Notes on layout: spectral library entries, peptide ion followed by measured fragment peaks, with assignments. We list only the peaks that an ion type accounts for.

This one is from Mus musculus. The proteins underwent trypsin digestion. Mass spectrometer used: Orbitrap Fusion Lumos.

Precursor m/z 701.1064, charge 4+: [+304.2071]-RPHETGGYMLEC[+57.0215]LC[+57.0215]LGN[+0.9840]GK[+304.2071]
x: 110.071 intensity: 0.145 ann: imm. H
x: 136.075 intensity: 0.152 ann: imm. Y
x: 305.214 intensity: 0.282 ann: intact tag
x: 451.319 intensity: 0.697 ann: y1
x: 508.341 intensity: 0.244 ann: y2
x: 623.367 intensity: 0.152 ann: y3
x: 680.389 intensity: 0.415 ann: y4
x: 793.472 intensity: 0.074 ann: y5
x: 953.504 intensity: 0.051 ann: y6
x: 1039.559 intensity: 0.106 ann: b7
x: 1202.622 intensity: 0.564 ann: b8
x: 1305.667 intensity: 0.115 ann: a9
x: 1333.663 intensity: 1.000 ann: b9
x: 1446.747 intensity: 0.361 ann: b10
x: 1547.795 intensity: 0.093 ann: a11
x: 1575.789 intensity: 0.586 ann: b11
x: 1707.826 intensity: 0.177 ann: a12
x: 1735.819 intensity: 0.126 ann: b12
How sure: confident

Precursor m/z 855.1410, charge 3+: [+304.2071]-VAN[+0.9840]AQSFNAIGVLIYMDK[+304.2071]
x: 120.080 intensity: 0.248 ann: imm. F
x: 136.075 intensity: 0.092 ann: imm. Y
x: 157.097 intensity: 0.019 ann: int(GV)
x: 158.092 intensity: 0.040 ann: int(NA-CO)
x: 171.112 intensity: 0.021 ann: int(IG)
x: 185.128 intensity: 0.021 ann: int(AI)
x: 185.164 intensity: 0.024 ann: int(VL-CO)
x: 186.087 intensity: 0.039 ann: int(NA)
x: 199.180 intensity: 0.029 ann: int(LI-CO)
x: 207.112 intensity: 0.049 ann: int(SF-CO)
x: 213.159 intensity: 0.018 ann: int(VL)
x: 217.096 intensity: 0.022 ann: int(SF-H2O)
x: 227.174 intensity: 0.020 ann: int(LI)
x: 235.107 intensity: 0.069 ann: int(SF)
x: 262.118 intensity: 0.056 ann: int(FN)
x: 270.181 intensity: 0.047 ann: int(IGV)
x: 305.214 intensity: 0.156 ann: intact tag
x: 333.155 intensity: 0.026 ann: int(FNA)
x: 349.150 intensity: 0.038 ann: int(SFN)
x: 376.287 intensity: 0.027 ann: a1
x: 404.282 intensity: 0.149 ann: b1
x: 420.187 intensity: 0.021 ann: int(SFNA)
x: 451.319 intensity: 0.329 ann: y1
x: 475.319 intensity: 0.106 ann: b2
x: 566.346 intensity: 0.176 ann: y2
x: 590.346 intensity: 0.231 ann: b3
x: 661.383 intensity: 0.186 ann: b4
x: 697.385 intensity: 0.153 ann: y3
x: 761.445 intensity: 0.023 ann: a5
x: 789.441 intensity: 0.231 ann: b5
x: 858.461 intensity: 0.305 ann: b6-H2O
x: 859.450 intensity: 0.044 ann: b6-NH3
x: 860.448 intensity: 0.218 ann: y4
x: 876.473 intensity: 0.140 ann: b6
x: 973.533 intensity: 0.057 ann: y5
x: 1005.530 intensity: 0.028 ann: b7-H2O
x: 1023.540 intensity: 0.080 ann: b7
x: 1086.615 intensity: 0.034 ann: y6
x: 1190.604 intensity: 0.056 ann: b9-H2O
x: 1208.620 intensity: 1.000 ann: b9
x: 1242.705 intensity: 0.022 ann: y8
x: 1321.701 intensity: 0.019 ann: b10
How sure: confident

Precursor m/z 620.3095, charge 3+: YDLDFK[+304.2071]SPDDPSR
x: 120.080 intensity: 0.168 ann: imm. F
x: 136.075 intensity: 0.476 ann: imm. Y
x: 158.092 intensity: 0.022 ann: y1-NH3
x: 175.119 intensity: 0.164 ann: y1
x: 245.124 intensity: 0.020 ann: y2-NH3
x: 251.102 intensity: 0.148 ann: a2
x: 279.097 intensity: 0.228 ann: b2
x: 305.214 intensity: 0.355 ann: intact tag
x: 328.113 intensity: 0.029 ann: int(PDD)
x: 341.193 intensity: 0.057 ann: y3-H2O
x: 342.177 intensity: 0.079 ann: y3-NH3
x: 343.658 intensity: 0.036 ann: y6++
x: 344.145 intensity: 0.061 ann: int(DLD)
x: 359.203 intensity: 1.000 ann: y3
x: 392.182 intensity: 0.023 ann: b3
x: 474.230 intensity: 0.149 ann: y4
x: 507.208 intensity: 0.045 ann: b4
x: 589.257 intensity: 0.061 ann: y5
x: 603.325 intensity: 0.089 ann: y8++
x: 667.410 intensity: 0.042 ann: int(FK[+304.2071]S)
x: 676.860 intensity: 0.074 ann: y9++
x: 686.310 intensity: 0.237 ann: y6
x: 695.404 intensity: 0.093 ann: int(DFK[+304.2071])
x: 734.373 intensity: 0.056 ann: y10++
x: 773.341 intensity: 0.190 ann: y7
x: 782.437 intensity: 0.032 ann: int(DFK[+304.2071]S)
x: 808.489 intensity: 0.036 ann: int(LDFK[+304.2071])
How sure: confident

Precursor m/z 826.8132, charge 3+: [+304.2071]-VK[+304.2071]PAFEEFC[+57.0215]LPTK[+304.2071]
x: 120.080 intensity: 0.126 ann: imm. F
x: 169.097 intensity: 0.047 ann: int(PA)
x: 183.149 intensity: 0.033 ann: int(LP-CO)
x: 211.144 intensity: 0.038 ann: int(LP)
x: 277.118 intensity: 0.035 ann: int(FE)
x: 305.214 intensity: 0.418 ann: intact tag
x: 308.106 intensity: 0.051 ann: int(FC[+57.0215])
x: 325.213 intensity: 0.062 ann: y3++
x: 376.287 intensity: 0.118 ann: a1
x: 404.282 intensity: 0.321 ann: b1
x: 406.160 intensity: 0.029 ann: int(FEE)
x: 418.795 intensity: 0.145 ann: b2++
x: 445.207 intensity: 0.040 ann: int(PAFE)
x: 451.319 intensity: 0.567 ann: y1
x: 502.841 intensity: 0.142 ann: b4++
x: 552.367 intensity: 0.236 ann: y2
x: 574.249 intensity: 0.072 ann: int(PAFEE)
x: 576.375 intensity: 0.094 ann: b5++
x: 601.396 intensity: 0.034 ann: int(K[+304.2071]PA)
x: 631.408 intensity: 0.032 ann: y3-H2O
x: 649.420 intensity: 1.000 ann: y3
x: 762.503 intensity: 0.142 ann: y4
x: 808.590 intensity: 0.033 ann: a2
x: 836.584 intensity: 0.232 ann: b2
x: 922.537 intensity: 0.053 ann: y5
x: 1069.601 intensity: 0.053 ann: y6
x: 1280.786 intensity: 0.327 ann: b6
x: 1409.828 intensity: 0.516 ann: b7
x: 1528.900 intensity: 0.147 ann: a8
x: 1556.896 intensity: 0.240 ann: b8
x: 1642.843 intensity: 0.030 ann: y11
How sure: confident

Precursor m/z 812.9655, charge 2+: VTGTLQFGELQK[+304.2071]
x: 120.080 intensity: 0.136 ann: imm. F
x: 173.128 intensity: 0.179 ann: a2
x: 183.112 intensity: 0.071 ann: b2-H2O
x: 201.123 intensity: 0.293 ann: b2
x: 240.134 intensity: 0.185 ann: b3-H2O
x: 242.113 intensity: 0.454 ann: int(TGT-H2O)
x: 260.123 intensity: 0.329 ann: int(TGT)
x: 305.214 intensity: 0.403 ann: intact tag
x: 334.139 intensity: 0.151 ann: int(FGE)
x: 341.181 intensity: 0.306 ann: b4-H2O
x: 343.195 intensity: 0.089 ann: int(TLQ)
x: 359.192 intensity: 0.159 ann: b4
x: 373.207 intensity: 0.118 ann: int(TGTL)
x: 444.282 intensity: 0.076 ann: a5
x: 447.221 intensity: 0.046 ann: int(FGEL)
x: 451.319 intensity: 1.000 ann: y1
x: 454.265 intensity: 0.087 ann: b5-H2O
x: 472.276 intensity: 0.065 ann: b5
x: 561.367 intensity: 0.100 ann: y2-H2O
x: 562.351 intensity: 0.256 ann: y2-NH3
x: 579.378 intensity: 0.513 ann: y2
x: 692.461 intensity: 0.373 ann: y3
x: 821.504 intensity: 0.130 ann: y4
x: 878.525 intensity: 0.683 ann: y5
x: 1025.593 intensity: 0.431 ann: y6
x: 1136.627 intensity: 0.104 ann: y7-NH3
x: 1153.651 intensity: 0.051 ann: y7
How sure: confident